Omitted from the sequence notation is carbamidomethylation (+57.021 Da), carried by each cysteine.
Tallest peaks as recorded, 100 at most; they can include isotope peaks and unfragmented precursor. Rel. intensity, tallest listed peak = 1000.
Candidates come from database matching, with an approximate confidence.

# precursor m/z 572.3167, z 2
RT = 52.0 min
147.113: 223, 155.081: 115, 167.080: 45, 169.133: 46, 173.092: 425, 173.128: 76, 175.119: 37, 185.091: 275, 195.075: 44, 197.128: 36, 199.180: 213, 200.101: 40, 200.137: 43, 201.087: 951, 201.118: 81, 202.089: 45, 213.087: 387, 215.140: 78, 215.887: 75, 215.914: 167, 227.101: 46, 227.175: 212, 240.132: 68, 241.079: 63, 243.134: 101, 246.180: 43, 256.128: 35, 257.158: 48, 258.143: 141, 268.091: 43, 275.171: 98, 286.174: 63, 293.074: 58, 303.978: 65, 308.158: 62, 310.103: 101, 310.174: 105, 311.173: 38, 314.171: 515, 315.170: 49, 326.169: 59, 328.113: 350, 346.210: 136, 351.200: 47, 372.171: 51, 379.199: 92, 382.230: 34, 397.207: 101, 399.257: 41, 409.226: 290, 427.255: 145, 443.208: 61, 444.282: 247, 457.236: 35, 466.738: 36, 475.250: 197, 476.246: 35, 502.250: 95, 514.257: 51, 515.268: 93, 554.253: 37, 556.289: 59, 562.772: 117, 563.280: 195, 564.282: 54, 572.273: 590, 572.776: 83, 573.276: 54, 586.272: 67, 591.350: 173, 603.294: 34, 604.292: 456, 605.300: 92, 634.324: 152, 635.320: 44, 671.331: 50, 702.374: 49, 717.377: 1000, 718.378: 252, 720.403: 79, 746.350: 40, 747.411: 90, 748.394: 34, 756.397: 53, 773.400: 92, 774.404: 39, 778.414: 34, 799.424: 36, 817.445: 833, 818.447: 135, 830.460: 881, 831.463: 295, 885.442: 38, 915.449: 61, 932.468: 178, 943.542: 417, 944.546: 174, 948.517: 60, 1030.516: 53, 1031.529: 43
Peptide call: AEILLEEAQK, probability 99%
Mods: none; Formula: C50H86N12O18; Precursor error: +0.5 ppm; Matched intensity: 49%; Cleavages seen: 8 of 9; From protein: Laminin subunit beta-1 (LAMB1, F1MNT4); Neutral mass: 1142.619 Da; Residues the ladder does not order: A1-E2
Peak assignments: y1 = 147.11 | a2 = 173.09 | int. IL-CO = 199.18 | int. AQ = 200.10 | b2 = 201.09 | b2 iso1 = 202.09 | int. EI-CO = 215.14 | int. IL = 227.18 | int. EI = 243.13 | y2-H2O = 257.16 | y2-NH3 = 258.14 | y2 = 275.17 | a3 = 286.17 | b3 = 314.17 | y3 = 346.21 | a4 = 399.26 | b4 = 427.26 | y4-H2O = 457.24 | y4 = 475.25 | y5 = 604.29 | y5 iso1 = 605.30 | y6 = 717.38 | y6 iso1 = 718.38 | y7 = 830.46 | y7 iso1 = 831.46 | y8 = 943.54 | y8 iso1 = 944.55
Probably co-isolated: DPDPEFPTVK, charge 2, m/z 572.78; its peaks: b2 = 213.09 | y2 = 246.18 | b3 = 328.11 | y4 = 444.28 | y5 = 591.35 | y7 = 817.45 | y8 = 932.47

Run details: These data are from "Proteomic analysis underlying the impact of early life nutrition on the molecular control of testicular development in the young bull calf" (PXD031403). Organism: Bos taurus. Sample conditions: material: testes parenchyma. Proteolysis was carried out with trypsin. Acquired on Q Exactive with HCD.